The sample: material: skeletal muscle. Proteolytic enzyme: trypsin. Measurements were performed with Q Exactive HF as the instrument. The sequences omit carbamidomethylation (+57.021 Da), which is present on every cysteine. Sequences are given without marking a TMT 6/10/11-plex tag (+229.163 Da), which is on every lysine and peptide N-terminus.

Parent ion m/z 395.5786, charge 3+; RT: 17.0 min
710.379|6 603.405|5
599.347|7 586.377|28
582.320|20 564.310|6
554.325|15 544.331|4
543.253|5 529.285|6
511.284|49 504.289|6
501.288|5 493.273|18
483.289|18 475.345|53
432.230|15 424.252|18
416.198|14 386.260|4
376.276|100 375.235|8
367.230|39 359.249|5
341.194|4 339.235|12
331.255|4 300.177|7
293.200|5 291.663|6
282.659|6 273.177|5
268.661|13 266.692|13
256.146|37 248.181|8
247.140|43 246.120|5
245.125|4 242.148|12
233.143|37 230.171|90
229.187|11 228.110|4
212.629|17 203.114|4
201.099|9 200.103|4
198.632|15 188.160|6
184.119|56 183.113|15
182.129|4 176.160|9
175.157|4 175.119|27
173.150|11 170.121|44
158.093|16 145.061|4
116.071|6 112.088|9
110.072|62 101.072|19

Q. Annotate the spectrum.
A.
376.276: y1
475.345: y2
603.405: y3
367.230: b1
184.119: b1^2
424.252: b2
212.629: b2^2
511.284: b3
256.146: b3^2
582.320: b4
291.663: b4^2
710.379: b5
359.249: y1-17
586.377: y3-17
493.273: b3-18
247.140: b3-18^2
564.310: b4-18
282.659: b4-18^2
339.235: a1
483.289: a3
554.325: a4
145.061: int(GS)
200.103: int(AQ)
101.072: imm Q
110.072: imm H
230.171: tag ion

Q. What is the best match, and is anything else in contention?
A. HGSAQVK
ID confidence: 98%
Alternative assignments: none

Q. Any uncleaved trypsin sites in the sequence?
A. No.